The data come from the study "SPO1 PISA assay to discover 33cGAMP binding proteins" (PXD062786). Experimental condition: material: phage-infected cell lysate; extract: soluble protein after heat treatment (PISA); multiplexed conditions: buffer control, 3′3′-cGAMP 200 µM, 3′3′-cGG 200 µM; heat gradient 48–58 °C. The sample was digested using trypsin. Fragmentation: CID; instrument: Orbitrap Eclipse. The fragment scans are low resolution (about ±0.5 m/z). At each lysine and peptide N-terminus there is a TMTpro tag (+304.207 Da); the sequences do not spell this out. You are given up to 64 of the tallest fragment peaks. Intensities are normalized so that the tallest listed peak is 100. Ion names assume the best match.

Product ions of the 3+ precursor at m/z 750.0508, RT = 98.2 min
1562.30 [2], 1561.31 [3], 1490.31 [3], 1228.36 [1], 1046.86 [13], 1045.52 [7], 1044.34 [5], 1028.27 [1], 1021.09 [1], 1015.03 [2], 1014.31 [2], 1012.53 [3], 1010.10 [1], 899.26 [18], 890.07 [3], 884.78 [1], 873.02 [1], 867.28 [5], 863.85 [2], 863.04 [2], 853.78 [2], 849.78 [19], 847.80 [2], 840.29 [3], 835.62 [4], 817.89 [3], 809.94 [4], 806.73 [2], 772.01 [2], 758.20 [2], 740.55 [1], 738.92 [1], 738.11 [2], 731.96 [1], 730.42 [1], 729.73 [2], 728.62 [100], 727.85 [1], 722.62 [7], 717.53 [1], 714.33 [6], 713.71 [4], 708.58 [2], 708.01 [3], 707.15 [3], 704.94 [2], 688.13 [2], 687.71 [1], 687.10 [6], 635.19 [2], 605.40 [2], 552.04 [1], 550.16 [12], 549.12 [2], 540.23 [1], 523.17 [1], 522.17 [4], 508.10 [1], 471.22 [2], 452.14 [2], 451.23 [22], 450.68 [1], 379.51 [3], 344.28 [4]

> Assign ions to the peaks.
451.23 [y1+], 550.16 [y2+], 687.10 [y3+], 344.28 [y3++], 379.51 [y4++], 707.15 [b4+], 1228.36 [b9+], 1490.31 [b11+], 1561.31 [b12+], 849.78 [b13++], 899.26 [b14++], 452.14 [y1+ M+1], 1562.30 [b12+ M+1]

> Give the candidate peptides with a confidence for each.
SAEDM[+15.9949]SSSLFDAHVK
Confidence: 99%

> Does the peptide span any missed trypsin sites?
No site was missed.

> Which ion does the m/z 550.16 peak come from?
Identity of m/z 550.16: y2+ - the last 2 residues (VK), charge 1+.